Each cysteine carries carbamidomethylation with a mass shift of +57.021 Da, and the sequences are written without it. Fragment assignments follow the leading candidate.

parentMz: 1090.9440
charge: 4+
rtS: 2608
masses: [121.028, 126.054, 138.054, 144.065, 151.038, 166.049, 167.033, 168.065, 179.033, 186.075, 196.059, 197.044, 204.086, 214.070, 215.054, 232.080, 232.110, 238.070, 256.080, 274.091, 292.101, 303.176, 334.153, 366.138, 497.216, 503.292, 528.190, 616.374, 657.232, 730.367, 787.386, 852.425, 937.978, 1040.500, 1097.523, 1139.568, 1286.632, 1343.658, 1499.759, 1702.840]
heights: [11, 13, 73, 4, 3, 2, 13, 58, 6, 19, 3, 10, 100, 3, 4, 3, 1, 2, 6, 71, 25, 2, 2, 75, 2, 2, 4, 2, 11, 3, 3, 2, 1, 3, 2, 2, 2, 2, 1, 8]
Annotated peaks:
303.176  y2
503.292  y4
616.374  y5
232.110  a2
138.054  HexNAc fragment
144.065  HexNAc fragment
168.065  HexNAc-2H2O
186.075  HexNAc-H2O
204.086  HexNAc
274.091  NeuAc-H2O
292.101  NeuAc
366.138  HexHexNAc
528.190  Hex2HexNAc
657.232  HexHexNAcNeuAc
1499.759  Y0
1702.840  Y1
First choice: CVYN[Glycan:HexNAc5Hex6NeuAc3]FSILTVQR - 0.90
PTMs: an N-glycan of composition HexNAc5Hex6NeuAc3 on N4; Error: -3.1 ppm; Backbone bonds with an ion: 3 of 11; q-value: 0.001; Order taken from the database: C1-I7, T9-V10, Q11-R12

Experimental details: Sample organism: Equus caballus. Recorded for this sample: material: pregnant mare serum gonadotropin product; product: company A. Peptides were generated by digestion with trypsin. Mass spectrometer: Q Exactive.